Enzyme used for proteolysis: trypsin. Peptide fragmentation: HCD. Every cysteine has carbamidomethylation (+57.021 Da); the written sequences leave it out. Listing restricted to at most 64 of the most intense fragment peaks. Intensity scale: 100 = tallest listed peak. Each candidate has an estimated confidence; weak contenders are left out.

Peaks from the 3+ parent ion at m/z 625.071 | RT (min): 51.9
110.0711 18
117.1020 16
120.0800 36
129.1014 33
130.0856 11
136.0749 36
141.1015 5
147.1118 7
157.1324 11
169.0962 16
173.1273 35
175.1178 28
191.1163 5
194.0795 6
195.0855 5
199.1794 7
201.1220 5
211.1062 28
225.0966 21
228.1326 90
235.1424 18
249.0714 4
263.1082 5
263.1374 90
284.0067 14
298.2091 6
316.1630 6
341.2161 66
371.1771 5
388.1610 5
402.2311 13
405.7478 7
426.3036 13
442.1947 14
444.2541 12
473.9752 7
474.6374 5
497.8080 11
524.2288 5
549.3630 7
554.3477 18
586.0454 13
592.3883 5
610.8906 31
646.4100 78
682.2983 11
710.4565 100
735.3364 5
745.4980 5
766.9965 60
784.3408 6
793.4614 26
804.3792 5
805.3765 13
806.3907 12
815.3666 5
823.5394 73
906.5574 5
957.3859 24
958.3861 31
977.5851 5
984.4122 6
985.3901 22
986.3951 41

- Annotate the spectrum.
  - 175.12: y1 +R
- 444.25: y4 +PAT
- 405.75: y7++ +PIR
- 497.81: y9++ +AL
- 554.35: y10++ +L
- 610.89: y11++ +L
- 646.41: y12++ +A
- 710.46: y13++ +K
- 767.00: y14++ +I
- 823.54: y15++ +L
- 549.36: y15+++
- 228.13: b2 +VQ
- 341.22: b3 +L
- 793.46: y7-NH3
- 977.59: y9-NH3
- 211.11: b2-NH3
- 141.10: int(PA-CO)
- 169.10: int(PA)
- 298.21: int(ALL)
- 426.30: int(LIKA)

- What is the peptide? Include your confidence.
  VQLIKALLALPIRPATR (almost certain)